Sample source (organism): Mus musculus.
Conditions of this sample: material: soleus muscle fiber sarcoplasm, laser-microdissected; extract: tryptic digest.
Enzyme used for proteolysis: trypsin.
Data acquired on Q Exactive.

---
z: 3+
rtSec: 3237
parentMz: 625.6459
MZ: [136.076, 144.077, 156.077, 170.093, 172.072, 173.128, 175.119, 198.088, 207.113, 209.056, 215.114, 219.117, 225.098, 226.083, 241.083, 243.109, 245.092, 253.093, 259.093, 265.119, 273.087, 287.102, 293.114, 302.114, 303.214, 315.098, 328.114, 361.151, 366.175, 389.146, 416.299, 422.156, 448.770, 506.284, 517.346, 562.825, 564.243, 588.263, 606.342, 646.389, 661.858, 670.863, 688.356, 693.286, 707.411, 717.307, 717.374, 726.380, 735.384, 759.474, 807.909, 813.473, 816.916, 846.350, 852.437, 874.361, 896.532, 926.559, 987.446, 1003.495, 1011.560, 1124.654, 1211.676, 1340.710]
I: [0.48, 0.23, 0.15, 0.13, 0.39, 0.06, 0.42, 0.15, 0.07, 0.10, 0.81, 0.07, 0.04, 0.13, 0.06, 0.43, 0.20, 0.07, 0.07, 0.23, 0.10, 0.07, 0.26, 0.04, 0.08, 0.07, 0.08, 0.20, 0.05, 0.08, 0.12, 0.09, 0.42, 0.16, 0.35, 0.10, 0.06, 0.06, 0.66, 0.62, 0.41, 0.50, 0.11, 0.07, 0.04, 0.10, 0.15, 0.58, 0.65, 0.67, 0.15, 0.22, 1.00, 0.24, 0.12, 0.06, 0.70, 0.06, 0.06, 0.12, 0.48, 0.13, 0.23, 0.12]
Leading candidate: [+57.0215]-NAYEESLDHLETLKR - 85%
Mods: carbamidomethylation on the N-terminus | Elemental formula: C80H127N23O29 | Calculated monoisotopic mass: 1873.9170 Da | Share of listed intensity explained: 81% | Cleavages seen: 14 of 14 | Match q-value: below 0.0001 | Source protein: Myosin-1 (Myh1, Q5SX40) | Location: 1493-1507 | Measured neutral mass: 1873.916 Da
Ions assigned:
y1 175.119
y2 303.214
y3 416.299
y4 517.346
y5 646.389
y6 759.474
y7 896.532
y7^2 448.770
y8 1011.560
y8^2 506.284
y9 1124.654
y9^2 562.825
y10 1211.676
y10^2 606.342
y11 1340.710
y11^2 670.863
y12^2 735.384
y13^2 816.916
y14^2 852.437
b1 172.072
b2 243.109
y11-H2O^2 661.858
y12-H2O^2 726.380
y13-H2O^2 807.909
b2-H2O 225.098
b2-NH3 226.083
b3-NH3 389.146
a1 144.077
a2 215.114
internal EE-H2O 241.083
internal DH 253.093
internal EE 259.093
internal YE-CO 265.119
internal YE 293.114
internal LDH 366.175
internal YEE 422.156
imm(Y) 136.076